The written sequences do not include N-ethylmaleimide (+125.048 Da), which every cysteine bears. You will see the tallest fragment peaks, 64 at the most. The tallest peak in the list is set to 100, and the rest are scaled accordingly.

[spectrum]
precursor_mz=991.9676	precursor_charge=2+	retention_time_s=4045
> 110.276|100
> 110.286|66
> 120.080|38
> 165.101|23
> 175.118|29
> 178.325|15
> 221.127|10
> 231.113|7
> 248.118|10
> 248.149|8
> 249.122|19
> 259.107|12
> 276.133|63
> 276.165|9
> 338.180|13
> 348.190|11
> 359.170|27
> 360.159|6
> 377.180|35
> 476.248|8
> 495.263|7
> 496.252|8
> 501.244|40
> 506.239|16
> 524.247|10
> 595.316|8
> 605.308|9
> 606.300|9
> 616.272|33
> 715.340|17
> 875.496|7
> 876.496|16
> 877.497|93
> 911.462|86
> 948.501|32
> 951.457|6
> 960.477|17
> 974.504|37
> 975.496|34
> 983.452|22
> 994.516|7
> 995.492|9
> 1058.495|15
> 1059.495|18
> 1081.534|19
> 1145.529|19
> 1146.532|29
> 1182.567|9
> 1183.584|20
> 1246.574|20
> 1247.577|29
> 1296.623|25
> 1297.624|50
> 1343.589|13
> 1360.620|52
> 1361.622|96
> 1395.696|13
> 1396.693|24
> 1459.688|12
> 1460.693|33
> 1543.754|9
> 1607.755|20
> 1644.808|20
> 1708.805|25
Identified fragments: 175.118 [y1], 338.180 [y2], 501.244 [y3], 616.272 [y4], 715.340 [y5], 911.462 [y7], 1058.495 [y8], 1145.529 [y9], 1246.574 [y10], 1360.620 [y11], 1459.688 [y12], 276.133 [b2], 377.180 [b3], 524.247 [b4], 1081.534 [y9-CH4SO], 1296.623 [y11-CH4SO], 1343.589 [y11-NH3], 259.107 [b2-NH3], 359.170 [b3-H2O], 360.159 [b3-NH3], 506.239 [b4-H2O], 605.308 [b5-H2O], 606.300 [b5-NH3], 496.252 [a4], 983.452 [p-NH3++], 348.190 [internal-TFV], 476.248 [internal-QTFV], 120.080 [imm F], 1059.495 [y8 isotope], 1247.577 [y10 isotope]
Sequence: FQTFVNTSM[Oxidation]PVVDYYR
Match confidence: 99%
Other contenders: none in contention
PTMs: oxidation on M9
Mass error: -1.9 ppm
Share of listed intensity explained: 45%
Cleavages seen: 13 of 15
Measured neutral mass: 1981.921 Da

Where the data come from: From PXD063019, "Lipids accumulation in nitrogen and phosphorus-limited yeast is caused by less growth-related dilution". Organisms in this study: Yarrowia lipolytica and Rhodotorula toruloides. Sample conditions: strain: IFO0880; material: cells; method: label-free data-dependent acquisition, Orbitrap Fusion Lumos. The protease used was trypsin. Fragmentation: HCD.